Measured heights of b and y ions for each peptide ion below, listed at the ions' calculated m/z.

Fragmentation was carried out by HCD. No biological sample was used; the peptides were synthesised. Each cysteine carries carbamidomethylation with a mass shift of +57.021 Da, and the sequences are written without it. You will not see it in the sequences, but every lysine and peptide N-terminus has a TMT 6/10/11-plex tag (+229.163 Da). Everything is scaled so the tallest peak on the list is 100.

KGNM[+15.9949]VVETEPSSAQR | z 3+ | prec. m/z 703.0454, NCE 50
175.119;55 (y(1))
294.218;6 (b(1) 2+)
303.178;8 (y(2))
322.728;12 (b(2) 2+)
374.215;10 (y(3))
379.750;100 (b(3) 2+)
453.268;13 (b(4) 2+)
461.247;10 (y(4))
502.802;6 (b(5) 2+)
548.279;9 (y(5))
552.336;4 (b(6) 2+)
587.428;7 (b(1))
616.857;2 (b(7) 2+)
644.450;3 (b(2))
645.331;76 (y(6))
667.381;1 (b(8) 2+)
758.492;25 (b(3))
774.374;10 (y(7))
875.422;17 (y(8))
1004.464;9 (y(9))
1103.533;7 (y(10))
1202.601;3 (y(11))

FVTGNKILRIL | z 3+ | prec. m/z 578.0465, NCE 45
132.102;4 (y(1))
245.186;7 (y(2))
377.239;72 (b(1))
401.287;15 (y(3))
476.307;40 (b(2))
514.371;17 (y(4))
553.342;100 (b(6) 2+)
577.355;20 (b(3))
578.392;38 (y(8) 2+)
609.884;31 (b(7) 2+)
627.455;9 (y(5))
628.916;10 (y(9) 2+)
634.376;25 (b(4))
666.426;24 (b(8) 2+)
678.450;13 (y(10) 2+)
748.419;14 (b(5))
1155.777;8 (y(8))
1256.825;10 (y(9))
1355.894;4 (y(10))

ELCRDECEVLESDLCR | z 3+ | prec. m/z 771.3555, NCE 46
175.119;100 (y(1))
335.150;14 (y(2))
359.213;58 (b(1))
394.718;6 (b(4) 2+)
448.234;74 (y(3))
452.231;19 (b(5) 2+)
472.297;36 (b(2))
516.753;14 (b(6) 2+)
563.261;4 (y(4))
596.768;10 (b(7) 2+)
632.328;24 (b(3))
650.293;14 (y(5))
661.289;49 (b(8) 2+)
710.824;12 (b(9) 2+)
767.366;5 (b(10) 2+)
779.335;15 (y(6))
875.403;5 (b(12) 2+)
892.419;13 (y(7))
991.488;11 (y(8))
1032.498;5 (b(6))
1321.571;7 (b(8))

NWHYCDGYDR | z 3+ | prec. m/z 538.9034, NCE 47
175.119;64 (y(1))
290.146;6 (y(2))
334.179;8 (b(3) 2+)
344.213;100 (b(1))
415.711;1 (b(4) 2+)
453.209;2 (y(3))
510.231;47 (y(4))
530.292;25 (b(2))
625.258;6 (y(5))
667.351;8 (b(3))
785.288;9 (y(6))
948.352;5 (y(7))

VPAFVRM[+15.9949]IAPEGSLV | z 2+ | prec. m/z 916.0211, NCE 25
231.170;1 (y(2))
329.239;100 (b(1))
497.328;1 (b(3))
601.319;16 (y(6))
615.865;4 (b(9) 2+)
644.397;2 (b(4))
664.392;1 (b(10) 2+)
672.356;3 (y(7))
728.913;11 (b(11) 2+)
743.465;2 (b(5))
751.905;5 (y(14) 2+)
757.424;2 (b(12) 2+)
800.940;7 (b(13) 2+)
857.482;20 (b(14) 2+)
1159.686;1 (b(8))
1230.723;7 (b(9))
1502.804;23 (y(14))

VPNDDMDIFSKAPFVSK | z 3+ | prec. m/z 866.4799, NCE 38
329.239;100 (b(1))
376.276;47 (y(1))
463.308;26 (y(2))
562.376;10 (y(3))
617.900;7 (y(7) 2+)
655.361;16 (b(4))
661.416;14 (y(8) 2+)
734.950;11 (y(9) 2+)
770.388;18 (b(5))
791.492;39 (y(10) 2+)
806.497;74 (y(5))
849.006;6 (y(11) 2+)
860.953;19 (b(11) 2+)
877.534;28 (y(6))
896.471;25 (b(12) 2+)
914.526;17 (y(12) 2+)
972.039;14 (y(13) 2+)
1016.456;21 (b(7))
1135.101;52 (y(16) 2+)

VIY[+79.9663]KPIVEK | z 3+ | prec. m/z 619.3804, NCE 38
329.239;74 (b(1))
376.276;55 (y(1))
442.323;29 (b(2))
505.318;47 (y(2))
521.809;55 (b(4) 2+)
570.335;6 (b(5) 2+)
586.394;23 (y(6) 2+)
604.387;69 (y(3))
626.877;44 (b(6) 2+)
676.411;28 (b(7) 2+)
685.352;12 (b(3))
707.909;29 (y(7) 2+)
717.471;9 (y(4))
740.933;20 (b(8) 2+)
764.451;61 (y(8) 2+)
814.524;100 (y(5))
1042.610;4 (b(4))

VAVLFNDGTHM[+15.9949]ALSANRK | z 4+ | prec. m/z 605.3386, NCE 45
329.239;32 (b(1))
359.232;4 (y(4) 2+)
376.276;21 (y(1))
400.276;81 (b(2))
402.748;4 (y(5) 2+)
459.290;6 (y(6) 2+)
494.809;26 (y(7) 2+)
499.344;100 (b(3))
568.326;2 (y(8) 2+)
612.428;53 (b(4))
642.351;1 (b(10) 2+)
646.420;1 (y(3))
687.380;1 (y(10) 2+)
717.457;2 (y(4))
759.497;10 (b(5))
804.489;6 (y(5))
851.445;2 (b(14) 2+)
873.540;3 (b(6))
917.573;7 (y(6))
988.610;12 (y(7))
1045.588;4 (b(8))
1146.636;3 (b(9))

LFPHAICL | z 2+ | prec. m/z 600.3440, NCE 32
292.133;26 (y(2))
343.254;3 (b(1))
362.721;85 (b(4) 2+)
398.239;100 (b(5) 2+)
405.217;4 (y(3))
454.781;21 (b(6) 2+)
490.323;19 (b(2))
534.797;13 (b(7) 2+)
587.375;6 (b(3))
710.365;2 (y(6))
724.434;11 (b(4))
795.471;11 (b(5))
908.556;6 (b(6))

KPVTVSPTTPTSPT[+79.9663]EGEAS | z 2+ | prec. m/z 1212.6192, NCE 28
587.428;100 (b(1))
685.426;15 (b(9) 2+)
770.260;46 (y(7))
783.549;20 (b(3))
784.477;9 (b(11) 2+)
827.993;31 (b(12) 2+)
857.292;14 (y(8))
876.519;4 (b(13) 2+)
884.597;9 (b(4))
983.665;46 (b(5))
1031.547;32 (b(15) 2+)
1055.393;53 (y(10))
1060.058;16 (b(16) 2+)
1070.697;63 (b(6))
1124.579;38 (b(17) 2+)
1156.441;9 (y(11))
1160.098;54 (b(18) 2+)
1268.798;19 (b(8))
1354.541;10 (y(13))
1369.846;100 (b(9))
1441.573;8 (y(14))
1567.946;17 (b(11))
1654.978;45 (b(12))

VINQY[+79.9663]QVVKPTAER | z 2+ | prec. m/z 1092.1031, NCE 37
175.119;35 (y(1))
304.162;4 (y(2))
329.239;100 (b(1))
375.199;6 (y(3))
442.323;48 (b(2))
556.366;26 (b(3))
573.299;70 (y(5))
684.424;20 (b(4))
805.957;12 (b(9) 2+)
871.445;5 (y(12) 2+)
927.454;10 (b(5))
927.987;11 (y(13) 2+)
930.557;28 (y(6))
1005.047;10 (b(13) 2+)
1029.625;16 (y(7))
1055.512;14 (b(6))
1128.694;7 (y(8))
1154.581;14 (b(7))
1253.649;13 (b(8))
1256.752;8 (y(9))
1499.782;5 (y(10))
1610.907;11 (b(9))
1741.884;8 (y(12))
1854.968;5 (y(13))